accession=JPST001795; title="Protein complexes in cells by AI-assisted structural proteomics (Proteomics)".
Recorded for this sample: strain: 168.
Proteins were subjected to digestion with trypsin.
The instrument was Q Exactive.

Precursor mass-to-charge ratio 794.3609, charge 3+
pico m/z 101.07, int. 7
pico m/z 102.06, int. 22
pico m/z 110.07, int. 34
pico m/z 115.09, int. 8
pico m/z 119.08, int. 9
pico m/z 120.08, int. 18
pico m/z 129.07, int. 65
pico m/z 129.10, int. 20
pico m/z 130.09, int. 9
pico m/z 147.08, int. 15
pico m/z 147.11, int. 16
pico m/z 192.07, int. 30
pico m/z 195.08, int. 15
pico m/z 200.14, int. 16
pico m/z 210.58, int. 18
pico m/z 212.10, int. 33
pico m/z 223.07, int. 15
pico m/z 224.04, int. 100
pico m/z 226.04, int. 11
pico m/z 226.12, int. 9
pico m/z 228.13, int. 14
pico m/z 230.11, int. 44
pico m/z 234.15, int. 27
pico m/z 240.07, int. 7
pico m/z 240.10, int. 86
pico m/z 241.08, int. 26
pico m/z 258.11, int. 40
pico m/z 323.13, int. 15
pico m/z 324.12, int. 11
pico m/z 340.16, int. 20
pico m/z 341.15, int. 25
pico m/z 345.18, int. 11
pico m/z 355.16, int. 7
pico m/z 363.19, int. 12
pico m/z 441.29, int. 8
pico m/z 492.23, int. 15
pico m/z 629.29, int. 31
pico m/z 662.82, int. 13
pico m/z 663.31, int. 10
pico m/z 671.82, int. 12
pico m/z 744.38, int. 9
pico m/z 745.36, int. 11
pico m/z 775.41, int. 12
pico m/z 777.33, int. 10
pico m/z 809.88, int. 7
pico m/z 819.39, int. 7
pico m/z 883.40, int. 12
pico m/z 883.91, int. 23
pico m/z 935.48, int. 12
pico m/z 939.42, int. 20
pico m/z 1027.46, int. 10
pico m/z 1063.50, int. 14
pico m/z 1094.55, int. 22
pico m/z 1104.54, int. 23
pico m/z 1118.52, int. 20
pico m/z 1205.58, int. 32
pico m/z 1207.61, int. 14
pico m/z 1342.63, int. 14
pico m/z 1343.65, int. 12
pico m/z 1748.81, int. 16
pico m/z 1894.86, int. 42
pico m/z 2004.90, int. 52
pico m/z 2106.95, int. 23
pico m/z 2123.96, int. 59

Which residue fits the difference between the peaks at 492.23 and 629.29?
The gap comes to 137.06. The residue that fits is histidine (H), residue mass 137.06.

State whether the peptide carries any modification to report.
Negative.

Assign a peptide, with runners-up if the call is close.
EQTQEEFFHTFNTLHEESK [99%]

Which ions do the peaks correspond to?
y1 147.11 | y2 234.15 | y3 363.19 | y4 492.23 | y5 629.29 | y9 1104.54 | y10 1205.58 | y11 1342.63 | y11(2+) 671.82 | y12(2+) 745.36 | y14(2+) 883.40 | y15 1894.86 | y17 2123.96 | b2 258.11 | y1-H2O 129.10 | y1-NH3 130.09 | y3-H2O 345.18 | y11-H2O(2+) 662.82 | y11-NH3(2+) 663.31 | y13-H2O(2+) 809.88 | y14-NH3 1748.81 | y15-NH3(2+) 939.42 | y16-H2O 2004.90 | y17-NH3 2106.95 | b2-H2O 240.10 | b2-NH3 241.08 | b3-H2O 341.15 | a1 102.06 | a2 230.11 | imm Q 101.07 | imm H 110.07 | imm F 120.08 | y14(2+) isotope 883.91

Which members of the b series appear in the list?
b2.

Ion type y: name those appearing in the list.
y1, y2, y3, y4, y5, y9, y10, y11, y12, y14, y15 and y17.

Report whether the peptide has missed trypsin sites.
No site was missed.

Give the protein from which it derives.
Chromosomal replication initiator protein DnaA (dnaA, P05648), residues 223 to 241.